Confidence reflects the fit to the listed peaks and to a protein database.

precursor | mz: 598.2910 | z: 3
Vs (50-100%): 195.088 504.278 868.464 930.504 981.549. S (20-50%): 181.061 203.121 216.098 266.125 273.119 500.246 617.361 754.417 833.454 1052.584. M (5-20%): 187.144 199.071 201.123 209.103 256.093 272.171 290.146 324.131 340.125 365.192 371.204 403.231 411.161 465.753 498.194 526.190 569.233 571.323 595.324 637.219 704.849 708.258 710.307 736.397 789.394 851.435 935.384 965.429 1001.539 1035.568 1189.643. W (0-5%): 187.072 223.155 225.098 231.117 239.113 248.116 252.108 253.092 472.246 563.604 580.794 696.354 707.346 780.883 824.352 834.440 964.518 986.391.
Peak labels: {"290.146": "y2 +DR", "403.231": "y3 +I", "504.278": "y4 +T", "617.361": "y5 +I", "754.417": "y6 +H", "868.464": "y7 +N", "981.549": "y8 +I", "1052.584": "y9 +A", "1189.643": "y10 +H", "595.324": "y10++", "696.354": "y12++ +SD", "789.394": "y14++ +GE", "216.098": "b2 +SQ", "273.119": "b3 +G", "851.435": "y7-NH3", "964.518": "y8-NH3", "1035.568": "y9-NH3", "199.071": "b2-NH3", "256.093": "b3-NH3", "187.072": "GE internal", "209.103": "HA internal", "225.098": "DH-CO internal", "252.108": "NH internal", "253.092": "DH internal", "324.131": "DHA internal", "340.125": "SDH internal", "365.192": "INH internal", "411.161": "SDHA internal"}
Candidate: SQGESDHAINHITIDR (confidence 99%)
Modifications: none
Precursor mass error: +0.7 ppm
Explained intensity: 52%
Backbone bonds with an ion: 12 of 15
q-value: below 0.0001
Precursor neutral mass: 1791.851 Da

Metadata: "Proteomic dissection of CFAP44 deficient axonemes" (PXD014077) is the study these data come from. Taxon: Leishmania mexicana MHOM/GT/2001/U1103. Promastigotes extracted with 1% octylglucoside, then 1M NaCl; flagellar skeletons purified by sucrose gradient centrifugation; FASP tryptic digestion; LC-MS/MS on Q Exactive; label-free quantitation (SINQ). Recorded for this sample: strain: MHOM/GT/2001/U1103 Cas9 T7; material: flagellar skeletons (axonemes) of promastigotes; genotype: parental (Cas9 T7); extract: detergent- and salt-insoluble flagellar skeleton fraction. Digestion: trypsin. Fragmentation by HCD; spectra measured on Q Exactive.